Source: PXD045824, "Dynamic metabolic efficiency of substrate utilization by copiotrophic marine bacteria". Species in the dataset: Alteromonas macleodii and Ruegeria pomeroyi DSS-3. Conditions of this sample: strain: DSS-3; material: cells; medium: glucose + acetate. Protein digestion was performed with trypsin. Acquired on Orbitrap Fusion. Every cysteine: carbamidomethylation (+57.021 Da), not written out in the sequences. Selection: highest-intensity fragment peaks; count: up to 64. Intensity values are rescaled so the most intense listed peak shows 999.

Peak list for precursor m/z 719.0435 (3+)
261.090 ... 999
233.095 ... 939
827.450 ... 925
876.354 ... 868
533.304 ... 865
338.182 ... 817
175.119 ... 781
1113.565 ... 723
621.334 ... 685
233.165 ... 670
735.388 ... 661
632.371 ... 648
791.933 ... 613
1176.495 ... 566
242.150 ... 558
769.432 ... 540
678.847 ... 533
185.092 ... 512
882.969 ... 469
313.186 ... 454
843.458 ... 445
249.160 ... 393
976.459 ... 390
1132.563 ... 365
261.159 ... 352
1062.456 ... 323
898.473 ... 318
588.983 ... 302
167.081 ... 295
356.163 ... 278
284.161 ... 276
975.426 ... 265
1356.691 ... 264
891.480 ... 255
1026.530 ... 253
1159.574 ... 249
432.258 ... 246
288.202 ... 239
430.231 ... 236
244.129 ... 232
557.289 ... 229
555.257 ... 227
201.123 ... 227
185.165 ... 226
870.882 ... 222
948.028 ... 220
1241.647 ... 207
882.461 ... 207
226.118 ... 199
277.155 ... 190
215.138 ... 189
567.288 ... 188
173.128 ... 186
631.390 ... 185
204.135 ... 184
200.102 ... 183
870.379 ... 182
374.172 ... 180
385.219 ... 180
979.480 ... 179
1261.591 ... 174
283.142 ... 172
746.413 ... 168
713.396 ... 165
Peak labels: {"175.12": "y1 +R", "432.26": "y4 +GTV", "533.30": "y5 +T", "632.37": "y6 +V", "769.43": "y7 +H", "385.22": "y7^2", "898.47": "y8 +E", "1026.53": "y9 +Q", "1113.57": "y10 +S", "557.29": "y10^2", "621.33": "y11^2 +K", "1356.69": "y12 +D", "678.85": "y12^2", "735.39": "y13^2 +I", "791.93": "y14^2 +L", "827.45": "y15^2 +A", "891.48": "y16^2 +Q", "948.03": "y17^2 +L", "261.09": "b2 +EM", "374.17": "b3 +L", "882.97": "y16-17^2", "356.16": "b3-18", "555.26": "b5-18", "233.10": "a2", "173.13": "internal-VT-28", "200.10": "internal-QA", "201.12": "internal-VT", "242.15": "internal-LQ", "244.13": "internal-DK", "313.19": "internal-LQA", "338.18": "internal-HVT"}
ID: EMLQALIDKSQEHVTGTVR
Estimated probability: 0.99
Modifications: none
Formula: C91H155N27O31S
Mass error: -0.8 ppm
Bonds covered: 15 of 18
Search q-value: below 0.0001
Source protein: Argininosuccinate synthase (argG, Q5LWG3)
Location: 328-346
Taxon: Ruegeria pomeroyi
Residues whose order the peaks leave open: E1-M2, G16-V18